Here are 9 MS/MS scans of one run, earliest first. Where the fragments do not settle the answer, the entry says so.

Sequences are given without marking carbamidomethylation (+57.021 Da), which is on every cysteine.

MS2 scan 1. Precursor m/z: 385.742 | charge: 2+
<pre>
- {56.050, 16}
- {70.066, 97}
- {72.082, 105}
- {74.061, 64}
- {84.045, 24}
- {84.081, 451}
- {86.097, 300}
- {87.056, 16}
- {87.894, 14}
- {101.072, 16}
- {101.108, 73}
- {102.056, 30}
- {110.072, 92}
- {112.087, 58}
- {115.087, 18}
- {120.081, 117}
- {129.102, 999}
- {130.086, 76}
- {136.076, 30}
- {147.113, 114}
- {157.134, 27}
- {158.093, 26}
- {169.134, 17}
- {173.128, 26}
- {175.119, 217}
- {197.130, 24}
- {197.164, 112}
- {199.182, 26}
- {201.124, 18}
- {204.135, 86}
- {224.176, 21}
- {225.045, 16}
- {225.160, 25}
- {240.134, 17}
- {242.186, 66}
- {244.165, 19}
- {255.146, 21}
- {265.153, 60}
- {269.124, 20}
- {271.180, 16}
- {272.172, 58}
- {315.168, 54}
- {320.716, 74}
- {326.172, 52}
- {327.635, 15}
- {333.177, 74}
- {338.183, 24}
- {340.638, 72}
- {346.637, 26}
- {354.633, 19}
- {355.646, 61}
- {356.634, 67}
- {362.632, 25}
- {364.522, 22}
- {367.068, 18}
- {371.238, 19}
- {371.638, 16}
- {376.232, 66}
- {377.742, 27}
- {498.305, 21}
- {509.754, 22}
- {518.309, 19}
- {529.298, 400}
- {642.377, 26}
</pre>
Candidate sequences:
  KLPVEGK: 0.80
Peaks accounted for: 70.066 (P immonium); 72.082 (V immonium); 84.045 (E-H2O immonium); 84.081 (K-NH3 immonium); 86.097 (L/I immonium); 101.108 (a1); 102.056 (E immonium); 129.102 (y1-H2O); 130.086 (y1-NH3); 147.113 (y1); 204.135 (y2); 224.176 (b2-H2O); 225.160 (b2-NH3); 242.186 (b2); 265.153 (y5++); 315.168 (y3-H2O); 326.172 (int PVE); 333.177 (y3); 529.298 (y5); 642.377 (y6)

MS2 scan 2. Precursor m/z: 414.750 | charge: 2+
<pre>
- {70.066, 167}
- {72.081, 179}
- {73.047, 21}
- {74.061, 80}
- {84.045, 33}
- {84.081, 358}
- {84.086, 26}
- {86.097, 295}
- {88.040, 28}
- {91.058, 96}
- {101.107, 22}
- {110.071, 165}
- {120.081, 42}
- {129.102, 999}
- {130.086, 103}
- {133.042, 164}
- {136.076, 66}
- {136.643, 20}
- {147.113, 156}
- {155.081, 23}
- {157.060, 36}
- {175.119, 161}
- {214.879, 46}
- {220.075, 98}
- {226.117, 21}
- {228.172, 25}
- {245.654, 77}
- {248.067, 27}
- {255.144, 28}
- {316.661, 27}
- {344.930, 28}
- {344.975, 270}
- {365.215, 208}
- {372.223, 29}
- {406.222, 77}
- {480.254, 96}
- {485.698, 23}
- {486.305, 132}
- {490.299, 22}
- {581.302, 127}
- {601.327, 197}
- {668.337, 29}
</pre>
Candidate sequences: no confident match

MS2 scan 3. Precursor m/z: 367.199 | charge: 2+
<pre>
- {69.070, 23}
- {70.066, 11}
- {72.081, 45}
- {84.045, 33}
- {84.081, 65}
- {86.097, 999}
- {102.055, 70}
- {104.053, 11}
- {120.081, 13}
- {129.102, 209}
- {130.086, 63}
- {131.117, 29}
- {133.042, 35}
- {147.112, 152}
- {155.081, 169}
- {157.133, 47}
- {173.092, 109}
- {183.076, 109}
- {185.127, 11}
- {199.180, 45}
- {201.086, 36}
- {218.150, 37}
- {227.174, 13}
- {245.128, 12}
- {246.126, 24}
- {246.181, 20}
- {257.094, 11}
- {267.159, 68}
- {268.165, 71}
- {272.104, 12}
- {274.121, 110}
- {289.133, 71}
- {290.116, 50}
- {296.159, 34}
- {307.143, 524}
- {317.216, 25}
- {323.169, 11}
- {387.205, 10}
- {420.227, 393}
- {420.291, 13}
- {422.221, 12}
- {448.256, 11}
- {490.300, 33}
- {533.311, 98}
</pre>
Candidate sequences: no peptide assigned

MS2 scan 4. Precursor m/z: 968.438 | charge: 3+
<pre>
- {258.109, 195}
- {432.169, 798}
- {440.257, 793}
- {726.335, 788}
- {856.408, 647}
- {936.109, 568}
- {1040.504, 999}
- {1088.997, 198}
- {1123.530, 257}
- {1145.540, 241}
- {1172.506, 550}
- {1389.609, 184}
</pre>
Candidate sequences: not identified

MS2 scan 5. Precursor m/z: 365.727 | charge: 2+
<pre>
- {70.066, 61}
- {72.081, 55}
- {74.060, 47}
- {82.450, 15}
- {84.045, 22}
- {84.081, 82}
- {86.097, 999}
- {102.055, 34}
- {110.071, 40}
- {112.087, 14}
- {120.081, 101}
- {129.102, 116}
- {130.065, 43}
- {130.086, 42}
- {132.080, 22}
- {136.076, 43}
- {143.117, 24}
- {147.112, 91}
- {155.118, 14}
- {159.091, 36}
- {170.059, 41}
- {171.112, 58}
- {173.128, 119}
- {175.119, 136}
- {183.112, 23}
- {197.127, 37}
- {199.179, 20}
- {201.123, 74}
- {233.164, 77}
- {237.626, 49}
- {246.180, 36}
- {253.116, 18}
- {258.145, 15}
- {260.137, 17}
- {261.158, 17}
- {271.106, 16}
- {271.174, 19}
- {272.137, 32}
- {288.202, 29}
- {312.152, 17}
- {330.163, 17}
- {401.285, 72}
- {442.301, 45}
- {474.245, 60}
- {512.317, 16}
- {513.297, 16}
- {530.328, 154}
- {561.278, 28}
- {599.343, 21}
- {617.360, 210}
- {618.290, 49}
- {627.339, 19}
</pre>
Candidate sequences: not identified

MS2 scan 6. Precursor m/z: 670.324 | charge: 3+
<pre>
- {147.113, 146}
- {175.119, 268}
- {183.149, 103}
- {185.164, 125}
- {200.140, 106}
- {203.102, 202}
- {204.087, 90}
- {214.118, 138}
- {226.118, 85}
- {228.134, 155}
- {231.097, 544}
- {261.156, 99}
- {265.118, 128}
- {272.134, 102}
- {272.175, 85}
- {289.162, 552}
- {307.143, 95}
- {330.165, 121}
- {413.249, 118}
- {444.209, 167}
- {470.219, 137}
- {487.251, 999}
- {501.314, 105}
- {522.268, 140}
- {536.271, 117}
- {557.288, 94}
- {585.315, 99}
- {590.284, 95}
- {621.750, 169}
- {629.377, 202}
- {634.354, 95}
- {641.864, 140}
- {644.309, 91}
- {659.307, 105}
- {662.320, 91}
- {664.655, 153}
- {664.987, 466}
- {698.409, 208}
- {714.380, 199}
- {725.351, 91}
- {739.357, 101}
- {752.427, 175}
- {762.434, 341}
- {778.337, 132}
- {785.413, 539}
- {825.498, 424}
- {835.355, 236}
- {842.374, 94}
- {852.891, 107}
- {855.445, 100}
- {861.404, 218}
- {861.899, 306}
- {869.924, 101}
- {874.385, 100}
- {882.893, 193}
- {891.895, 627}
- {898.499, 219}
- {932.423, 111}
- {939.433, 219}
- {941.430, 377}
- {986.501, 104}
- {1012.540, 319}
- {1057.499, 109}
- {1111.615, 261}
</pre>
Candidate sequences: unknown

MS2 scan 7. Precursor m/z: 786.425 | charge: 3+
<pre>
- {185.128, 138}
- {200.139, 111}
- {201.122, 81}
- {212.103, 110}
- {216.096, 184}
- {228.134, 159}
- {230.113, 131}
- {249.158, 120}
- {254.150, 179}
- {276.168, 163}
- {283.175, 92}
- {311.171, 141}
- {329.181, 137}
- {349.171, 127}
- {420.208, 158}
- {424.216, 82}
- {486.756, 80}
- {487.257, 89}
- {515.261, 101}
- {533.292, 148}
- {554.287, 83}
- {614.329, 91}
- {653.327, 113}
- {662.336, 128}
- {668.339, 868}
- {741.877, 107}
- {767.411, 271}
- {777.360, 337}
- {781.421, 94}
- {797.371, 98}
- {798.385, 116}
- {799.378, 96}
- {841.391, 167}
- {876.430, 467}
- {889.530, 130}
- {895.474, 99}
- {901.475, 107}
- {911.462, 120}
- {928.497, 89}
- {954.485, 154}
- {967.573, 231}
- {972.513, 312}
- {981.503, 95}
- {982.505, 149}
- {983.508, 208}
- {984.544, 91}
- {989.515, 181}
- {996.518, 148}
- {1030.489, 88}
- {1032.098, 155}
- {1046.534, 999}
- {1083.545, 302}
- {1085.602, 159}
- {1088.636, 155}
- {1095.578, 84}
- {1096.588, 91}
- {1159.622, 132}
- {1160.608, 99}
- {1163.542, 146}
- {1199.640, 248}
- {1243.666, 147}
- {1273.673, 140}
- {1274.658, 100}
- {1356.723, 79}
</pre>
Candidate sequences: not identified

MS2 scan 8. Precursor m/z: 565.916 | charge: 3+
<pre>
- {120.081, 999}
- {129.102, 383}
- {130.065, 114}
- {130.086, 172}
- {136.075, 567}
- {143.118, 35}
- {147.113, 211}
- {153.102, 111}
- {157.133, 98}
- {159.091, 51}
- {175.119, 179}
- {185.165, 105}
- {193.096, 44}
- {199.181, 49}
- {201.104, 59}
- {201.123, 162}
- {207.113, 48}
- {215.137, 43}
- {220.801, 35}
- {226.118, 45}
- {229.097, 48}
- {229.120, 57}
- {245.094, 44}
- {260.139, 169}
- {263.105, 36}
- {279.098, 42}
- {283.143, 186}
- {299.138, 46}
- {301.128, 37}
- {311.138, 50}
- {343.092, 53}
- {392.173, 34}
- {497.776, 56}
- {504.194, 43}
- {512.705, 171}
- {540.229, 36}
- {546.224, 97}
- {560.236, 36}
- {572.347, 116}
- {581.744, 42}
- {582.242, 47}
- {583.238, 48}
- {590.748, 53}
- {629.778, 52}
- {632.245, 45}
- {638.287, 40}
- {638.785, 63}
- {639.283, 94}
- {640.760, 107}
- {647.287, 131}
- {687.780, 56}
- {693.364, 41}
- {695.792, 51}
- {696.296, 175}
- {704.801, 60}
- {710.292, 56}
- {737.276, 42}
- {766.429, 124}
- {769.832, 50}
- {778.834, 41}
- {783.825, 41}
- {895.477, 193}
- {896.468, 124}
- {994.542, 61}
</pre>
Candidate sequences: no peptide assigned

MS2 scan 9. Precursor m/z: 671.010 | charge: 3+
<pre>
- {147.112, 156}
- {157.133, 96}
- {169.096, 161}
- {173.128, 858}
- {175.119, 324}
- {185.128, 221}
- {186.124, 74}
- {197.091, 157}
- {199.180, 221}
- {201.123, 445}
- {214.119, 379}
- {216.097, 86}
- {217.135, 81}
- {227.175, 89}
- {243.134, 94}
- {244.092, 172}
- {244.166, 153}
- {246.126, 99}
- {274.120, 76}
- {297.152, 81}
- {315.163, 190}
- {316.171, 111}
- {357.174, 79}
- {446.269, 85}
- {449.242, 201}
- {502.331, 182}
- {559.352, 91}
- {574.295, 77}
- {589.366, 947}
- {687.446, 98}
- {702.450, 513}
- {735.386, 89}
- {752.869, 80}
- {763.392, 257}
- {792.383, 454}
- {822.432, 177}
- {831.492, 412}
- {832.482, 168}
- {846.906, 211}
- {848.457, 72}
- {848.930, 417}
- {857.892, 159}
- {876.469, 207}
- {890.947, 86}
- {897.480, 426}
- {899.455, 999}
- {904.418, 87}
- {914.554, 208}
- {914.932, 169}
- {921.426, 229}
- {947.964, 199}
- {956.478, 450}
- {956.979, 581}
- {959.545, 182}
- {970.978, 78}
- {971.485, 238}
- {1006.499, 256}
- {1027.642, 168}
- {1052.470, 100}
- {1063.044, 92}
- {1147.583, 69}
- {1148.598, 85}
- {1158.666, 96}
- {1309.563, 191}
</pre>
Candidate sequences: no peptide assigned

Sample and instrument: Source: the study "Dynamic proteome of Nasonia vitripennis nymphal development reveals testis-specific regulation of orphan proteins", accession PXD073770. This one is from Nasonia vitripennis. Proteins were proteolysed with trypsin. Spectra from Q Exactive HF.